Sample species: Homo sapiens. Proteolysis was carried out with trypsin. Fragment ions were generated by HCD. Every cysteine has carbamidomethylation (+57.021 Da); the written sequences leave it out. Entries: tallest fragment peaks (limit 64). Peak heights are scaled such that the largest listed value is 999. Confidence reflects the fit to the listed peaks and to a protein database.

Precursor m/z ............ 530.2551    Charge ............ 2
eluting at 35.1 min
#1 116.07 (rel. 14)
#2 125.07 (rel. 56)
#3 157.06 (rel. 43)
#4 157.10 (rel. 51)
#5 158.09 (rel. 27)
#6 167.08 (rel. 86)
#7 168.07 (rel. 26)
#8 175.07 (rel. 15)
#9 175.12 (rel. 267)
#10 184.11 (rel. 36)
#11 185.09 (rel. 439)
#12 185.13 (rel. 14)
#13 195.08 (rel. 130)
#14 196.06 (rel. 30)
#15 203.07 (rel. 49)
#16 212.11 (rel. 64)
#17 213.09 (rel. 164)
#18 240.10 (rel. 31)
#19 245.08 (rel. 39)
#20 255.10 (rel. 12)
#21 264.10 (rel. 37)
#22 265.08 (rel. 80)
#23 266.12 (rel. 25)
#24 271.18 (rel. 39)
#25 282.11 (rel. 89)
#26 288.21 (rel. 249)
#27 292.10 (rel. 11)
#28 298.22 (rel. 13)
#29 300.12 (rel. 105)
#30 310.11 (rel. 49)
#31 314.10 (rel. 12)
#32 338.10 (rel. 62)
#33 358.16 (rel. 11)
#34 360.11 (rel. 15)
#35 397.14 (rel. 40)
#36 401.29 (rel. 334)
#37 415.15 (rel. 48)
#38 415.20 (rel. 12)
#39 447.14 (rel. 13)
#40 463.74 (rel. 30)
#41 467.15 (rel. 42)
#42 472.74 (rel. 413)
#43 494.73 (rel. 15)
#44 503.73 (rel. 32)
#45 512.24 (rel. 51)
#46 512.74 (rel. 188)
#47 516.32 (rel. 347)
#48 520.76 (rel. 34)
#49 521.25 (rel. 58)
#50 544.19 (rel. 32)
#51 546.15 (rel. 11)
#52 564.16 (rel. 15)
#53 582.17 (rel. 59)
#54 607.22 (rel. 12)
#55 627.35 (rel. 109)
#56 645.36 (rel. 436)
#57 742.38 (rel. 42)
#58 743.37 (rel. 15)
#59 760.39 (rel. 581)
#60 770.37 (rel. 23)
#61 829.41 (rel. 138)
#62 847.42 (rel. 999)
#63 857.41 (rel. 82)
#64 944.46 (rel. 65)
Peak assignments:
158.09,y1-NH3
175.07,int(SD-CO)
175.12,y1
185.09,a2
195.08,b2-H2O
196.06,b2-NH3
203.07,int(SD)
213.09,b2
245.08,int(DE)
271.18,y2-NH3
282.11,b3-H2O
288.21,y2
300.12,b3
358.16,int(EDL)
360.11,int(DED)
397.14,b4-H2O
401.29,y3
415.15,b4
447.14,int(SDED)
463.74,y8-H2O 2+
472.74,y8 2+
516.32,y4
521.25,p-H2O 2+
544.19,b5
627.35,y5-H2O
645.36,y5
742.38,y6-H2O
760.39,y6
829.41,y7-H2O
847.42,y7
Plausible peptides:
1. N(+0.98)PSDEDLLR - confident
Modified residues: deamidation on N1 | Chemical formula: C43H70N12O19 | Theoretical neutral mass: 1058.4880 Da | Error: +7.2 ppm | Matched intensity: 79% | Bonds covered: 8 of 8 | Species: Homo sapiens | Measured neutral mass: 1058.496 Da | Order not fixed by the main ion series: none